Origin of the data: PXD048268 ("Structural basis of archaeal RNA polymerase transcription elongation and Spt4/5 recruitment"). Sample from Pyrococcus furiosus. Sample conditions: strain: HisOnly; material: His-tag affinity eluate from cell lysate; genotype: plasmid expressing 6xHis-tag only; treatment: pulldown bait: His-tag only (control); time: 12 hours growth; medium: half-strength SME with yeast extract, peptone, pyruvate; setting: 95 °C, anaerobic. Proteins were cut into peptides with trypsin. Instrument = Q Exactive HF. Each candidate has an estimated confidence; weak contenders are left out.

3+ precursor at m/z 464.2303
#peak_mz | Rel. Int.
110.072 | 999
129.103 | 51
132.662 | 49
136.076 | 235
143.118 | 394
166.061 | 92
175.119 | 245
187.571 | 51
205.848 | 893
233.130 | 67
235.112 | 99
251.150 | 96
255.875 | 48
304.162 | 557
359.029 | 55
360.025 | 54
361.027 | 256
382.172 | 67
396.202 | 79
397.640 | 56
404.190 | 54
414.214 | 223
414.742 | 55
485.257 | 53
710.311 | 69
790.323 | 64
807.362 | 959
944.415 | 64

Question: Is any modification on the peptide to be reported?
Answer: The answer is no.

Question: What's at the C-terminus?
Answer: R (arginine).

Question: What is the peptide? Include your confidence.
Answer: VAYIHPYQDER [0.99]

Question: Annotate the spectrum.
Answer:
imm(H) 110.072
imm(Y) 136.076
a2 143.118
y1 175.119
IH internal 251.150
y2 304.162
y6++ 404.190
YIH internal 414.214
y5 710.311
y6 807.362
y7 944.415

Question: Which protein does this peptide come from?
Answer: Probable glycine dehydrogenase (decarboxylating) subunit 2 (gcvPB, Q8TZJ2), residues 98 to 108.

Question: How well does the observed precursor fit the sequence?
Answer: Compared with the calculated m/z (464.2298), the error amounts to +1.0 ppm.

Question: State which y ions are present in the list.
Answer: y1, y2, y5, y6 and y7.